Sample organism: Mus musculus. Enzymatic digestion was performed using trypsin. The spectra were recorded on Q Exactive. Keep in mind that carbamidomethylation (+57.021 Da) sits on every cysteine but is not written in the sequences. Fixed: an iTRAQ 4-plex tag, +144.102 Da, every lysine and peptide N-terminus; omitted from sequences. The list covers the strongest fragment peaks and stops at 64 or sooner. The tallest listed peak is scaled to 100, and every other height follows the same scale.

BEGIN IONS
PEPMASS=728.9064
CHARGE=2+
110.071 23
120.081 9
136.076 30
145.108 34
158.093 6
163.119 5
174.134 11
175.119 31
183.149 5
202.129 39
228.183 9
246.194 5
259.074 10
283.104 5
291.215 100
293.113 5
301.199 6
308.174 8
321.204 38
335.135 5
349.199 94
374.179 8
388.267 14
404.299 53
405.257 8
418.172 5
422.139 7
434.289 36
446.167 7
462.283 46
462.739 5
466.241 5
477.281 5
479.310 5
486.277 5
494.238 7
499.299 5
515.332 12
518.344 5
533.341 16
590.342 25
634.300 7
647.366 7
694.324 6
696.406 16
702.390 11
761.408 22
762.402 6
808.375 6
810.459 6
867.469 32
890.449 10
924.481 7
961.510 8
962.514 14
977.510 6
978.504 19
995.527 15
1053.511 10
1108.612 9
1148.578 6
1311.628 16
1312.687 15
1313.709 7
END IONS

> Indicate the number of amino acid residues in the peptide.
It contains 10 residues.

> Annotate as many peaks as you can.
y1	291.22
y2	404.30
y3	533.34
y4	696.41
y6	867.47
y7	995.53
y8	1108.61
b1	202.13
b2	349.20
b3	462.28
b4	590.34
b5	647.37
b6	761.41
b8	1053.51
y3-H2O	515.33
y7-H2O	977.51
y7-NH3	978.50
b9-H2O	1148.58
a1	174.13
a2	321.20
a3	434.29
internal YE	293.11
internal GNY	335.14
Imm-F	120.08
Imm-Y	136.08
whole tag	145.11

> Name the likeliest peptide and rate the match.
GFIQGNYEIK (confidence 99%)

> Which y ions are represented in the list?
y1, y2, y3, y4, y6, y7 and y8.

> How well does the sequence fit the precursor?
+1.2 ppm, based on a calculated m/z of 728.9056.

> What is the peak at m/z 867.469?
m/z 867.469 is assigned as y6, that is, the last 6 residues (GNYEIK), charge 1+.